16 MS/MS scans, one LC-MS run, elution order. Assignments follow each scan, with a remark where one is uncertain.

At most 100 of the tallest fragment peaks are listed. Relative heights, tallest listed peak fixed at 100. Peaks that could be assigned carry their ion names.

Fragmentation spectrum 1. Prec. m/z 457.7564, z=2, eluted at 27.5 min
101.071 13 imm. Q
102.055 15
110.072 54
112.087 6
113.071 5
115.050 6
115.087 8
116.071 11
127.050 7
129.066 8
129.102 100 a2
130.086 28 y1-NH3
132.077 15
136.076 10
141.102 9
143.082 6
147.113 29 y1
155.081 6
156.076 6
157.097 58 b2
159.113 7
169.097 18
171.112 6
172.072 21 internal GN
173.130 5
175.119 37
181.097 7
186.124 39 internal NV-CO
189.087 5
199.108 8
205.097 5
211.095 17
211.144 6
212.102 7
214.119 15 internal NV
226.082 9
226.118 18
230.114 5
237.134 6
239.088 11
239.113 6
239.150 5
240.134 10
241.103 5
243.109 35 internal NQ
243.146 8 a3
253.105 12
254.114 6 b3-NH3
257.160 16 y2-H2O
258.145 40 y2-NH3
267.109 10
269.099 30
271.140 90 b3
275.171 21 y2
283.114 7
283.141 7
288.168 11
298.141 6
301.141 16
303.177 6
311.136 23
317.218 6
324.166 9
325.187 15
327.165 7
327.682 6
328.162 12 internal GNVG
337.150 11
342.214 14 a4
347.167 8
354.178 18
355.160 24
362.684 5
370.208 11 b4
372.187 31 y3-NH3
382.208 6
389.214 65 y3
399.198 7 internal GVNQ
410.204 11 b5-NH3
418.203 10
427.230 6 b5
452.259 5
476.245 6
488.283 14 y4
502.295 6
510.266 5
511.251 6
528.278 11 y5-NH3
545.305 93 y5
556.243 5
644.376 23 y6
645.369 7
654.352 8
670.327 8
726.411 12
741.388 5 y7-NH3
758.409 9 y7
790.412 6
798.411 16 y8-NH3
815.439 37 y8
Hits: {"VGNVGVNQK": "very high"}
Chemical formula: C38H67N13O13
Calculated monoisotopic mass: 913.4981 Da
Intensity explained: 56%

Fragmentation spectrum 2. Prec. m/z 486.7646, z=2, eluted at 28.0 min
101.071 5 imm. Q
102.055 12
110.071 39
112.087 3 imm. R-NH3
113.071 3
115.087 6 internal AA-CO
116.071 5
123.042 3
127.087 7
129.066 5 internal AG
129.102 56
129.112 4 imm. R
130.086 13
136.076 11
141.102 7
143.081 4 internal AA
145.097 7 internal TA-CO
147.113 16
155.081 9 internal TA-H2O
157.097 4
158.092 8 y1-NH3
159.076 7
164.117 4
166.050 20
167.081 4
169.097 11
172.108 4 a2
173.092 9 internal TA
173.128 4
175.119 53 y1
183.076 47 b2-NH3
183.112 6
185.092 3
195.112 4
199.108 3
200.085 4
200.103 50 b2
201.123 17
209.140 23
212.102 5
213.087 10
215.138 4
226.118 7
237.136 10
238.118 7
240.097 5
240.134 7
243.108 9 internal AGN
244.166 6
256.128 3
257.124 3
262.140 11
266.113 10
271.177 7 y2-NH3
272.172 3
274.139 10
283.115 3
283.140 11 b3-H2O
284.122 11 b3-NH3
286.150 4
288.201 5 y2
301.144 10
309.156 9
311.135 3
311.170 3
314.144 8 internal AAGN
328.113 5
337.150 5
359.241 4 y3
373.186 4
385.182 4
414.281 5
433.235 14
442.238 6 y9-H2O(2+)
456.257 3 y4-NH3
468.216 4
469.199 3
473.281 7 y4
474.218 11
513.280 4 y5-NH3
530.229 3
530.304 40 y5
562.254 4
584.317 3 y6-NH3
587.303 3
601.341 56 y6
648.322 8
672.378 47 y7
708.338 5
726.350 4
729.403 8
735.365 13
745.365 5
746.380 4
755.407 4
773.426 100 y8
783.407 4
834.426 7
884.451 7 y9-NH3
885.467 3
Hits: {"AQTAAGNAIR": "very high"}
Chemical formula: C39H69N15O14
Calculated monoisotopic mass: 971.5148 Da
Intensity explained: 50%
Protein match: Small ribosomal subunit protein uS11c (rps11, P56802)
Position in protein: 72-81
Organism: Arabidopsis thaliana

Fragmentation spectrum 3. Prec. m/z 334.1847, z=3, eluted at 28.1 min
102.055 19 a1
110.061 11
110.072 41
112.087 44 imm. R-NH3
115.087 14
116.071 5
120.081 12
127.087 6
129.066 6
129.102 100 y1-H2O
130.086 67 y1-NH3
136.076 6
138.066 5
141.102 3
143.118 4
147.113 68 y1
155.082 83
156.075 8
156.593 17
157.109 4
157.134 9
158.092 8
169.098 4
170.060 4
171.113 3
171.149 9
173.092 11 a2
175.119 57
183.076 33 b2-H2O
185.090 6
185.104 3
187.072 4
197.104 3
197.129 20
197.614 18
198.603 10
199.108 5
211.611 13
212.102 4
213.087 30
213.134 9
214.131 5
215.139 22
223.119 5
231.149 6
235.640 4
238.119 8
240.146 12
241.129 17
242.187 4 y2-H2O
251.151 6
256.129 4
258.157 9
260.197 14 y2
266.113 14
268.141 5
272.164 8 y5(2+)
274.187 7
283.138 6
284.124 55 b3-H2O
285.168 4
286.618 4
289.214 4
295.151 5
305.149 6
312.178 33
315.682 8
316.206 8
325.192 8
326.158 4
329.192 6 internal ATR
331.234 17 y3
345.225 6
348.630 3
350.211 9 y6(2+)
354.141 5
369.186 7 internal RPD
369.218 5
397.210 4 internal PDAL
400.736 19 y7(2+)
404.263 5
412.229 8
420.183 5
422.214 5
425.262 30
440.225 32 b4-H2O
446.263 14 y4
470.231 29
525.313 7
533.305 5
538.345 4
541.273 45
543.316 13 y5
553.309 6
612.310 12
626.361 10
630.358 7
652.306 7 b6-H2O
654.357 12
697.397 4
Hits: {"EATRPDALK": "very high"}
Chemical formula: C42H73N13O15
Calculated monoisotopic mass: 999.5349 Da
Intensity explained: 39%

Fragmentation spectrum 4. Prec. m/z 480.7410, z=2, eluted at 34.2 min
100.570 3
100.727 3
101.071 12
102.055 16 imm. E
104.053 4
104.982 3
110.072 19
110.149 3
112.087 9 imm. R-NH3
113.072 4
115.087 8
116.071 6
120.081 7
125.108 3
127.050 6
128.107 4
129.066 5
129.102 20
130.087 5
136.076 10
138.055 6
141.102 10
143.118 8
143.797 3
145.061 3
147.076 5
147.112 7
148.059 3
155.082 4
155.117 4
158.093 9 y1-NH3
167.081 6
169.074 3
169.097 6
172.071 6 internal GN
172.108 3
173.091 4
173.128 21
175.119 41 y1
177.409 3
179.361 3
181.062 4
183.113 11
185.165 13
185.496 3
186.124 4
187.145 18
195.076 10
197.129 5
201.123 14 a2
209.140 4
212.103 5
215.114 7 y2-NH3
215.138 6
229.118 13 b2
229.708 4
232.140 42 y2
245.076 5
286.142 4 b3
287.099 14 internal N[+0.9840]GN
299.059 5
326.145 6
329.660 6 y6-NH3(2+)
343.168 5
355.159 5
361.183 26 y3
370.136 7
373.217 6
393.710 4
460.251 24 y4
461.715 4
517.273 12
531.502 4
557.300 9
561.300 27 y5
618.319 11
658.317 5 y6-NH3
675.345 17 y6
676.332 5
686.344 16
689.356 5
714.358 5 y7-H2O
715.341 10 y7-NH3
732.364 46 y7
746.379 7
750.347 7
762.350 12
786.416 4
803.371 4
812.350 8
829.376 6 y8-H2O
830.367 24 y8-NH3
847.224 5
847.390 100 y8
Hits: {"LN[+0.9840]GNTVEGR": "very high"}
Chemical formula: C38H65N13O16
Calculated monoisotopic mass: 959.4672 Da
Intensity explained: 50%

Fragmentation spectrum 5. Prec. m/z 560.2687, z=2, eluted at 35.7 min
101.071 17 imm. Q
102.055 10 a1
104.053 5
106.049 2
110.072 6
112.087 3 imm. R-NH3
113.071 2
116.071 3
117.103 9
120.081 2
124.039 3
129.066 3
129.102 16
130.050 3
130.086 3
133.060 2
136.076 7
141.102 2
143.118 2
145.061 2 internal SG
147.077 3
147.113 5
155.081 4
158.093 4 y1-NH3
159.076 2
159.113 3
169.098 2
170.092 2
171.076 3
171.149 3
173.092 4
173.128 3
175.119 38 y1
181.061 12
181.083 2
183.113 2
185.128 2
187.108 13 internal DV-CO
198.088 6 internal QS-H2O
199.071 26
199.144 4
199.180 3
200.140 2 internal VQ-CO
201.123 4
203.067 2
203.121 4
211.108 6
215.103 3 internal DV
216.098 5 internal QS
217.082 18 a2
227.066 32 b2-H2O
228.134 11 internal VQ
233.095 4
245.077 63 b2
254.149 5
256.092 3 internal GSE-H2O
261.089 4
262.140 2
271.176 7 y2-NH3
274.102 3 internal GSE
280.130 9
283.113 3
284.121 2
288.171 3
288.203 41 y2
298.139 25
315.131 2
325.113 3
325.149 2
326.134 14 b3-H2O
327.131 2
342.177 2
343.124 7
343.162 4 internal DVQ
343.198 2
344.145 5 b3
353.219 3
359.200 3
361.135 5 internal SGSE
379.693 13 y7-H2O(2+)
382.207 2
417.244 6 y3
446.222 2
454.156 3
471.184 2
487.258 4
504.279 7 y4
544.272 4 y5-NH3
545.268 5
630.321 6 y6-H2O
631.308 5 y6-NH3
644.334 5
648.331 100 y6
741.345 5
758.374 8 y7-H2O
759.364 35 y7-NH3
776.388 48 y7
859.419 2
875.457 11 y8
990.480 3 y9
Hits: {"EDVQSGSEIR": "very high"}
Chemical formula: C44H74N14O20
Calculated monoisotopic mass: 1118.5204 Da
Intensity explained: 66%
Protein match: Ketol-acid reductoisomerase, chloroplastic (At3g58610, Q05758)
Position in protein: 398-407
Organism: Arabidopsis thaliana

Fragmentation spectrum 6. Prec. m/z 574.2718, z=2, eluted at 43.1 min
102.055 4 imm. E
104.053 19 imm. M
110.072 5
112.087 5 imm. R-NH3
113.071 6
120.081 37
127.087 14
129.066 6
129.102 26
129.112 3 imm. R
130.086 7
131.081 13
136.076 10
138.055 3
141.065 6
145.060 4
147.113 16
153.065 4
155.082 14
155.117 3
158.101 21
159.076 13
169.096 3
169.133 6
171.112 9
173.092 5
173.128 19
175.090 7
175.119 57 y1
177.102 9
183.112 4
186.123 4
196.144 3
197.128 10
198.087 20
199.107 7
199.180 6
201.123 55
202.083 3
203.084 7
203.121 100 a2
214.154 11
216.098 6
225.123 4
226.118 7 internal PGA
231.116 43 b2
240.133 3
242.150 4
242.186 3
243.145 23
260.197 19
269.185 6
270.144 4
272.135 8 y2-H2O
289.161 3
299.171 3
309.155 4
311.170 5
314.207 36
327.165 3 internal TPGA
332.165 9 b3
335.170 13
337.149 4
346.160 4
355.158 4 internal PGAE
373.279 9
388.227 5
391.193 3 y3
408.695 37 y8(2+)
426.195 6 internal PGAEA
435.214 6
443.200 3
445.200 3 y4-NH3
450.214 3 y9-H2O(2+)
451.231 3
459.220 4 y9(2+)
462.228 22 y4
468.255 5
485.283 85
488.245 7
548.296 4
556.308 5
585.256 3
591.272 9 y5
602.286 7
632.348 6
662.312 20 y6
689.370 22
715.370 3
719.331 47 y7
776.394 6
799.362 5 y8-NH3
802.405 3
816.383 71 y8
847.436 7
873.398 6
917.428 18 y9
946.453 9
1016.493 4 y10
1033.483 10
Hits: {"MVTPGAEATDR": "very high"}
Chemical formula: C46H78N14O18S
Calculated monoisotopic mass: 1146.5339 Da
Intensity explained: 41%

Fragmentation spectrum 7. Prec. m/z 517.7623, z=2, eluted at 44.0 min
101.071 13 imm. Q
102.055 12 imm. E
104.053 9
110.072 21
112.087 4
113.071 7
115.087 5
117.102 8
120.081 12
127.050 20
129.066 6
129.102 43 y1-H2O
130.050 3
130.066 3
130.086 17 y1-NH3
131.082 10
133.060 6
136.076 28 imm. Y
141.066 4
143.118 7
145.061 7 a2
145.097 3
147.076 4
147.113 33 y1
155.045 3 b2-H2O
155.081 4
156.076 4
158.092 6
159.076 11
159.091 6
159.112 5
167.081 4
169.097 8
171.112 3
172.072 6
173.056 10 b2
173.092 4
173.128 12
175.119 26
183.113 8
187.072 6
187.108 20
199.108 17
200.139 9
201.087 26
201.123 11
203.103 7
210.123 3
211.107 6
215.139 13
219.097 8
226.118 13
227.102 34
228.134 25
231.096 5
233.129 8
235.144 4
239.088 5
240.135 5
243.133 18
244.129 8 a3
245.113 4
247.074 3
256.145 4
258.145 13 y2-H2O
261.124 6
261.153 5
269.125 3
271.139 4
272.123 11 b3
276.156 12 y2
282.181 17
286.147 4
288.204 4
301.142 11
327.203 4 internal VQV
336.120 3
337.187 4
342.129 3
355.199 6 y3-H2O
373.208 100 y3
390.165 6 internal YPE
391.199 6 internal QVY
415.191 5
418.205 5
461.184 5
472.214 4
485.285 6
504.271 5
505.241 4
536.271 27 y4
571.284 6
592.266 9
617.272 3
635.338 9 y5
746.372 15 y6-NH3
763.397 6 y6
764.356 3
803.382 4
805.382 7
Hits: {"GDVQVYPEK": "very high"}
Chemical formula: C46H71N11O16
Calculated monoisotopic mass: 1033.5080 Da
Intensity explained: 38%

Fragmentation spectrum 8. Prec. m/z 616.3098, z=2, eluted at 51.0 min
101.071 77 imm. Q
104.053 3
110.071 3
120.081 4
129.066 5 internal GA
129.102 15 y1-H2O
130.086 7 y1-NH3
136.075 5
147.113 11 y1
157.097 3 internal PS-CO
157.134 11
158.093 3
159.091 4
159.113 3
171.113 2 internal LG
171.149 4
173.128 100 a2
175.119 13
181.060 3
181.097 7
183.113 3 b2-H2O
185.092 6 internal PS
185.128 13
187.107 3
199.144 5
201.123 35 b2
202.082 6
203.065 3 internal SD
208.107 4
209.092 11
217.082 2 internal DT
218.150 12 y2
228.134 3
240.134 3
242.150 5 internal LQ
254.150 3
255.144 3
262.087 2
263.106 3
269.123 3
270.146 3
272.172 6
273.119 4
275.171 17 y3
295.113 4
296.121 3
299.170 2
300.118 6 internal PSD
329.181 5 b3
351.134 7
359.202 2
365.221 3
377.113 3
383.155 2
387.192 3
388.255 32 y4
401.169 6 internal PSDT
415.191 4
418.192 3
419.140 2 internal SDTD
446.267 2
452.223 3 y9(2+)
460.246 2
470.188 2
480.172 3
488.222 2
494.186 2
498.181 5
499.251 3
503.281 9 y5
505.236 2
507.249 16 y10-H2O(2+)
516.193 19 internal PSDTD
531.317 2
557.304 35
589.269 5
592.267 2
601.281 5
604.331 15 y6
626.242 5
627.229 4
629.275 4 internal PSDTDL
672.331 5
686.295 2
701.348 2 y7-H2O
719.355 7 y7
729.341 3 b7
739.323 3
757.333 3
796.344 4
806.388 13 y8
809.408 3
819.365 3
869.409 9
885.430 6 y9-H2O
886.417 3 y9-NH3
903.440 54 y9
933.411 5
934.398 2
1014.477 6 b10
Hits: {"SLQPSDTDLGAK": "very high"}
Chemical formula: C51H86N14O21
Calculated monoisotopic mass: 1230.6092 Da
Intensity explained: 63%

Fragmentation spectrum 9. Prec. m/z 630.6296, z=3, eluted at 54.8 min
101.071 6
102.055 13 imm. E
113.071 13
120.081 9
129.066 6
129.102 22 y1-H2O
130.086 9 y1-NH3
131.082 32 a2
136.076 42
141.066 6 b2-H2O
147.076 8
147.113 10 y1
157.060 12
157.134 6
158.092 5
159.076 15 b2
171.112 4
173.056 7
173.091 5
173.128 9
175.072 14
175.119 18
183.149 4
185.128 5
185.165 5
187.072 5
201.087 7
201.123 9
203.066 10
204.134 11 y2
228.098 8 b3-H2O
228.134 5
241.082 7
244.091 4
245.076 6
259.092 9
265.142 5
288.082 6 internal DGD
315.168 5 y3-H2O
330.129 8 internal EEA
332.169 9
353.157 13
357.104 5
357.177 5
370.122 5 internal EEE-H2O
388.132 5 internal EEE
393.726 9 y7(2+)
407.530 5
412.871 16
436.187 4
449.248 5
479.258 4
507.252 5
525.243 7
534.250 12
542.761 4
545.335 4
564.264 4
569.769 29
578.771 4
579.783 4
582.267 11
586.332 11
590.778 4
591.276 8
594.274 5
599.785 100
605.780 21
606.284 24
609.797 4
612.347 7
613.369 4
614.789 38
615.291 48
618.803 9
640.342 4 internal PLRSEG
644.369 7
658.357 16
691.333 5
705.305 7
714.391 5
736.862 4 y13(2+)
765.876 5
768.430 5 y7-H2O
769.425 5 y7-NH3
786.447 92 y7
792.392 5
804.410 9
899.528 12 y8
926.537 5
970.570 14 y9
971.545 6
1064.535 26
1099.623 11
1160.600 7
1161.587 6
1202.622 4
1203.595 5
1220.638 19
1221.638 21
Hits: {"ASSDGDEEEAIPLRSEGK": "high"}
Chemical formula: C76H124N22O34
Calculated monoisotopic mass: 1888.8650 Da
Intensity explained: 26%

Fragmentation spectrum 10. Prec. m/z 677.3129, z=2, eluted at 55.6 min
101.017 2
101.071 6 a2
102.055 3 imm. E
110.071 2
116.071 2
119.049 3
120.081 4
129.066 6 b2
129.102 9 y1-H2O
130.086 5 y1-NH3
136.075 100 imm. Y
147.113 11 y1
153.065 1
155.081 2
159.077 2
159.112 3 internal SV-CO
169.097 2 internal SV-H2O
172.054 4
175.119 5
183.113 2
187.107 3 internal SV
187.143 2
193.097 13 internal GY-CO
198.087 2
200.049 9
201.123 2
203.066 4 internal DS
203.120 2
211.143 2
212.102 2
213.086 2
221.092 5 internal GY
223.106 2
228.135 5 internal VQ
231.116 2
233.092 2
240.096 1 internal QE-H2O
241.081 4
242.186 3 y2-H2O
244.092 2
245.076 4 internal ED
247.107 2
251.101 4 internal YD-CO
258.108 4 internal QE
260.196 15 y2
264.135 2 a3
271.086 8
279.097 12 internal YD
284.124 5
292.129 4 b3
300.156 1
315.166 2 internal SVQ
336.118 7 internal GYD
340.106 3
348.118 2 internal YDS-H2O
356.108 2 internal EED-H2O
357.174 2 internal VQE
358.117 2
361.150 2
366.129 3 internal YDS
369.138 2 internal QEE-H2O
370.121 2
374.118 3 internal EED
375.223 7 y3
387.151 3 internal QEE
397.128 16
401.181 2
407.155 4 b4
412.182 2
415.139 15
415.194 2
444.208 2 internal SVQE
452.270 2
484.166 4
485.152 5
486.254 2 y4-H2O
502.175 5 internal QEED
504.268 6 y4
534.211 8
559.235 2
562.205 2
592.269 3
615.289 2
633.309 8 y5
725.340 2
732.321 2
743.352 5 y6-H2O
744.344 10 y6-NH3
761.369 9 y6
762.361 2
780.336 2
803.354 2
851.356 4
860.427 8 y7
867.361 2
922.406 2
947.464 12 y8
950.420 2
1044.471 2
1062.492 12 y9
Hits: {"AGYDSVQEEDLK": "very high"}
Chemical formula: C57H88N14O24
Calculated monoisotopic mass: 1352.6096 Da
Intensity explained: 66%
Protein match: Transketolase-1, chloroplastic (TKL-1, Q8RWV0)
Position in protein: 155-166
Organism: Arabidopsis thaliana

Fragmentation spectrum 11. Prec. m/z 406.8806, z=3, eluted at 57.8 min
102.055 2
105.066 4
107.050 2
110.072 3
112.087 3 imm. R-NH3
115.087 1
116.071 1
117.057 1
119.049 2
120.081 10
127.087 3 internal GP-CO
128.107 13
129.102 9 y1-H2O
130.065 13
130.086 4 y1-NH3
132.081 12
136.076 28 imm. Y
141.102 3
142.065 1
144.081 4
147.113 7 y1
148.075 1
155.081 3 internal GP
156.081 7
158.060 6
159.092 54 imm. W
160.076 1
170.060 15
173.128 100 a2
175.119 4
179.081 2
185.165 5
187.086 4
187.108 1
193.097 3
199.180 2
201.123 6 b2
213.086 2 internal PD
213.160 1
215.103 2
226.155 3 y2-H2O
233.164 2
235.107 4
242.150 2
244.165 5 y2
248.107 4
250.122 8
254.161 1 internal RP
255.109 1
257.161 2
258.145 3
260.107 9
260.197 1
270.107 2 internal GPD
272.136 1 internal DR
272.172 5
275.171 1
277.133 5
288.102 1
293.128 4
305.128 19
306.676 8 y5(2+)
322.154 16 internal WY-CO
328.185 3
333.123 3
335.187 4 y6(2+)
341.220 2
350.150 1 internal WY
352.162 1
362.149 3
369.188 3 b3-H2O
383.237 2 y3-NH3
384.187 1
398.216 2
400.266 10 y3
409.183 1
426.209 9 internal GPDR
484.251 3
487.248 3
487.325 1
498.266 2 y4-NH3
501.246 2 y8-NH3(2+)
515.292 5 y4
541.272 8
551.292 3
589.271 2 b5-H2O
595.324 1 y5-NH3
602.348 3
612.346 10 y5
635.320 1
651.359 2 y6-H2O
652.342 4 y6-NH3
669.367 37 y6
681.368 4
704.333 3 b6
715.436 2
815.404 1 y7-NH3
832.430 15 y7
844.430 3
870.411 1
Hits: {"SIWYGPDRPK": "very high"}
Chemical formula: C57H83N15O15
Calculated monoisotopic mass: 1217.6193 Da
Intensity explained: 60%

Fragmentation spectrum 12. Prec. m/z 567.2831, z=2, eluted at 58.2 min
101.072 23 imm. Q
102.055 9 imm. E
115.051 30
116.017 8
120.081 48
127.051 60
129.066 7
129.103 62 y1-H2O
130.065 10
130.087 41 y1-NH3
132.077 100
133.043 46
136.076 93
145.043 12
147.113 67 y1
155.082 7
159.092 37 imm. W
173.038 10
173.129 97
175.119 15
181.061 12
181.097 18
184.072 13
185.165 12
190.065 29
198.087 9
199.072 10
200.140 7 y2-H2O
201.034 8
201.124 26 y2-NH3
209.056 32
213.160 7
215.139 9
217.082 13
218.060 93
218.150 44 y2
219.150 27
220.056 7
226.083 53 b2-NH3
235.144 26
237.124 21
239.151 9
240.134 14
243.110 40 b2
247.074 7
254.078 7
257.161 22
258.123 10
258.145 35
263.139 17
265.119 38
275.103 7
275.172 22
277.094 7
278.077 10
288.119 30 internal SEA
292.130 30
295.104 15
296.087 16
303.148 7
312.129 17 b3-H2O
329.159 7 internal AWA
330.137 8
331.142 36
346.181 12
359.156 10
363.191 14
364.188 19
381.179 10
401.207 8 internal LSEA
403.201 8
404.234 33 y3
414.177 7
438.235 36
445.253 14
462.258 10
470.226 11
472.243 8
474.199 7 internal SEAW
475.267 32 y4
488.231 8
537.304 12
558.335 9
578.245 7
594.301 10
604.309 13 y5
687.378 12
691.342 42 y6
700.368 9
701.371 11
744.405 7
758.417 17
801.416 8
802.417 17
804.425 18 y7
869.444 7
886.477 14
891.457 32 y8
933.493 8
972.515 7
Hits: {"NQSLSEAWAK": "very high"}
Chemical formula: C49H76N14O17
Calculated monoisotopic mass: 1132.5513 Da
Intensity explained: 30%
Protein match: Photosystem II CP47 reaction center protein (psbB, P56777)
Position in protein: 295-304
Organism: Arabidopsis thaliana

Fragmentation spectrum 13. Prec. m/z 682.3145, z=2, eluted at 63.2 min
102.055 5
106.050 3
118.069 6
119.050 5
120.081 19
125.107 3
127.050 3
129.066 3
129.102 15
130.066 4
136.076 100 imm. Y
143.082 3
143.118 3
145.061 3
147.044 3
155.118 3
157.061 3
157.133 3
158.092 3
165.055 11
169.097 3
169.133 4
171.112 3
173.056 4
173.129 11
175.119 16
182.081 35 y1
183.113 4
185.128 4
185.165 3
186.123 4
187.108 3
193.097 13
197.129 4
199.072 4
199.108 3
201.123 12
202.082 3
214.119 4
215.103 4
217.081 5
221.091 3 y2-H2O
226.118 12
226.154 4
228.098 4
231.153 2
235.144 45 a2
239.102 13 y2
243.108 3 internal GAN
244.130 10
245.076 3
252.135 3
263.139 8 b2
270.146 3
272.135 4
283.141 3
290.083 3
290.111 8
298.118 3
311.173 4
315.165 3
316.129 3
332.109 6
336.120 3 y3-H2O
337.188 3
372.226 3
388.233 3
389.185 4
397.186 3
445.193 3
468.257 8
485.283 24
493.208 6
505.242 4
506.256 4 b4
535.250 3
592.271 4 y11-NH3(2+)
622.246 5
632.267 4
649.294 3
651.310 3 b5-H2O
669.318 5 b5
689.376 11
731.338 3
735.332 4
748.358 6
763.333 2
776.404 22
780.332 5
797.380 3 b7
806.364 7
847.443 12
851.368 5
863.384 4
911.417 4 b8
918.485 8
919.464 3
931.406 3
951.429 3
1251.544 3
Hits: {"YVDKYGANVDGY": "moderate"}

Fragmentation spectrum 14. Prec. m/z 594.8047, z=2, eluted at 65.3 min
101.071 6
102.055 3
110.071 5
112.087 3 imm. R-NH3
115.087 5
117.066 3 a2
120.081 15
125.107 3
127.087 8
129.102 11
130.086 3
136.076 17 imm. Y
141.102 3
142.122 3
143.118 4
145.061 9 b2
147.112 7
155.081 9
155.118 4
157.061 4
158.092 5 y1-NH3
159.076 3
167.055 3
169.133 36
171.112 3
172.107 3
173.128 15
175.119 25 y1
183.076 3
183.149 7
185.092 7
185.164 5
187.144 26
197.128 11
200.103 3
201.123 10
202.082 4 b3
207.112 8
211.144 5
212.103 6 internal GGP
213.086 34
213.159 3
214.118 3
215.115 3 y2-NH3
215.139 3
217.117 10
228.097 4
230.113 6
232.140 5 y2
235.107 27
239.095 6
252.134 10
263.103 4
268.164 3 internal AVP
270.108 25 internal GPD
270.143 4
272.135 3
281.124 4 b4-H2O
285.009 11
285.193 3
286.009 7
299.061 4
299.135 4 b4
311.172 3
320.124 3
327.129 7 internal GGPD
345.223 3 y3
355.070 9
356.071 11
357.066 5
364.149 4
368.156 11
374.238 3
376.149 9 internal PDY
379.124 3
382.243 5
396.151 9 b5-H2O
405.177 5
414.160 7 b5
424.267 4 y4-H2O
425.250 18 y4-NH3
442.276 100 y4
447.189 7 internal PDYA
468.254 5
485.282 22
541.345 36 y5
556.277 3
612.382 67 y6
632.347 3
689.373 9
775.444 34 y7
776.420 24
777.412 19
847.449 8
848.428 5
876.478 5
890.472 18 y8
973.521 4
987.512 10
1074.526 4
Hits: {"SGGPDYAVPLGR": "very high"}
Chemical formula: C52H81N15O17
Calculated monoisotopic mass: 1187.5935 Da
Intensity explained: 43%

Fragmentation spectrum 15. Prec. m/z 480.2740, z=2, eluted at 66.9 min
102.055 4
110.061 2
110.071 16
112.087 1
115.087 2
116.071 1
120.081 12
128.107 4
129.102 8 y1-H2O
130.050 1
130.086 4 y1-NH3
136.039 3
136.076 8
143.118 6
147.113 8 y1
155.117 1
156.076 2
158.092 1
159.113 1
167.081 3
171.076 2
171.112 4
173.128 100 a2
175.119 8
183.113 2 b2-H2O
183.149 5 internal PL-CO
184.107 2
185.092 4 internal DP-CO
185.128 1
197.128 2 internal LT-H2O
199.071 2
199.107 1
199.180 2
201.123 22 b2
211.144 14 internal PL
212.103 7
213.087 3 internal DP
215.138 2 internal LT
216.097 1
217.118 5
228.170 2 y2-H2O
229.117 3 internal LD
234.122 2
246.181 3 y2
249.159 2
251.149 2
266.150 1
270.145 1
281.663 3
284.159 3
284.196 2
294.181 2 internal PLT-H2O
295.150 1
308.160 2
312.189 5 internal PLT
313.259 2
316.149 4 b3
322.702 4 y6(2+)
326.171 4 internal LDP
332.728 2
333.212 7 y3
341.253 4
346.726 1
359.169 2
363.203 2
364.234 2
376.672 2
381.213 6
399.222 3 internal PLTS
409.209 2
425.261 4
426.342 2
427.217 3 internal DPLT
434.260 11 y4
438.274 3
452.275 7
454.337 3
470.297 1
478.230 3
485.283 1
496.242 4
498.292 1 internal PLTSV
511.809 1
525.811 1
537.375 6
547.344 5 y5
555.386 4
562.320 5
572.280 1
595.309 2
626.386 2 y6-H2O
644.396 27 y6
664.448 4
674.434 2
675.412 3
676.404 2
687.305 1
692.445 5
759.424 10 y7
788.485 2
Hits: {"SLDPLTSVK": "very high"}
Chemical formula: C42H74N10O15
Calculated monoisotopic mass: 958.5335 Da
Intensity explained: 56%

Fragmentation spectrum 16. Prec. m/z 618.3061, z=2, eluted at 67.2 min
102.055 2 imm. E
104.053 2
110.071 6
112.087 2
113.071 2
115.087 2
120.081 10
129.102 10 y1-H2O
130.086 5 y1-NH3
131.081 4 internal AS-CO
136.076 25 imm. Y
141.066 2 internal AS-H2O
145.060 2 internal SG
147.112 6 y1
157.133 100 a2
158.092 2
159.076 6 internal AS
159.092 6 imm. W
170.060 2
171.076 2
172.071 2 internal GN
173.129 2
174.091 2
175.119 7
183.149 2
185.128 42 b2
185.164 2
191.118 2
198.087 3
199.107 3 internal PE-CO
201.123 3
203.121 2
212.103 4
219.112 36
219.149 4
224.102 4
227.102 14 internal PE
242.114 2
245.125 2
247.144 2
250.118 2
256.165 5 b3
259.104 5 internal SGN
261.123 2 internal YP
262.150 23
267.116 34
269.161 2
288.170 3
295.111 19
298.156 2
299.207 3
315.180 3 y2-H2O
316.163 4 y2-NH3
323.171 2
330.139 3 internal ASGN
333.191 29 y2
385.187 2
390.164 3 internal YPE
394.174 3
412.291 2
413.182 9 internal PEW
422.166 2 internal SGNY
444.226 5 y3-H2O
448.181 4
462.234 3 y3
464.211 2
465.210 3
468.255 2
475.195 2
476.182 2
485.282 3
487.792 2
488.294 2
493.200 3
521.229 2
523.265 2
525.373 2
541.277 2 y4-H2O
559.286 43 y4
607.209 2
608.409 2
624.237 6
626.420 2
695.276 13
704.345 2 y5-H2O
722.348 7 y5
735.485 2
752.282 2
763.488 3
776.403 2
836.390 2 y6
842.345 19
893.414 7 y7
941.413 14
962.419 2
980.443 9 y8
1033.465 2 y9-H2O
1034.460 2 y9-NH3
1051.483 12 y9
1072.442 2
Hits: {"AIASGNYPEWK": "very high"}
Chemical formula: C57H82N14O17
Calculated monoisotopic mass: 1234.5982 Da
Intensity explained: 56%

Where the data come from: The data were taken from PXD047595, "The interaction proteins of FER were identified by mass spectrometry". Sample origin: Arabidopsis thaliana. Bead-bound IP proteins denatured in GdmCl, filter-aided (10 kDa) trypsin digestion, C18 StageTip desalting; nano-LC C18 90 min gradient on Q Exactive Plus, top-20 DDA HCD. Protease used: trypsin. Fragment spectra were generated by HCD and measured on Q Exactive Plus.